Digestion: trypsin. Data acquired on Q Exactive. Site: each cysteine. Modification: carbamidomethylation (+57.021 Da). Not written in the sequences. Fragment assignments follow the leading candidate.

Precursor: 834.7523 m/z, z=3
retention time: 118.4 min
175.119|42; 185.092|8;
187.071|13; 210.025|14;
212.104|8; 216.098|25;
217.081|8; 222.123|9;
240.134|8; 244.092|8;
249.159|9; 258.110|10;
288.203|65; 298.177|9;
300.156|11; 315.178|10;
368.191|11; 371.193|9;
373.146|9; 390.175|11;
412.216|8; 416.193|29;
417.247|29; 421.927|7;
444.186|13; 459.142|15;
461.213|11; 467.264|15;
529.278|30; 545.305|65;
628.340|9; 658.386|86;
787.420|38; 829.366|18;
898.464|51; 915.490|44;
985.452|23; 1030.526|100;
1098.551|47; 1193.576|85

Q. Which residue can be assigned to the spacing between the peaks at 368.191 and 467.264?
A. Spacing 99.073 -> valine (V), residue mass 99.068.

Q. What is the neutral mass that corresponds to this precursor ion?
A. 2501.235 Da; that is (m/z − 1.00728) times 3.

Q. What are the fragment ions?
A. 175.119 -> y1 +R | 288.203 -> y2 +L | 417.247 -> y3 +E | 545.305 -> y4 +Q | 658.386 -> y5 +L | 787.420 -> y6 +E | 915.490 -> y7 +Q | 1030.526 -> y8 +D | 1193.576 -> y9 +Y | 240.134 -> b2 +[Gln->pyro-Glu]-QK | 368.191 -> b3 +Q | 467.264 -> b4 +V | 898.464 -> y7-NH3 | 222.123 -> b2-H2O | 187.071 -> int GE | 216.098 -> int SQ | 244.092 -> int DQ | 258.110 -> int QE | 300.156 -> int LGE | 371.193 -> int QEL

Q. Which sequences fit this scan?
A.
* [Gln->pyro-Glu]-QKQVSQSQLGELYDQELQELR | almost certain, 99%

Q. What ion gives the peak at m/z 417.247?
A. The m/z 417.247 peak is y3, meaning the last 3 residues (ELR), charge 1+.

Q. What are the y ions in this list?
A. y1, y2, y3, y4, y5, y6, y7, y8 and y9.

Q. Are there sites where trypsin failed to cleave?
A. 1 (after K2).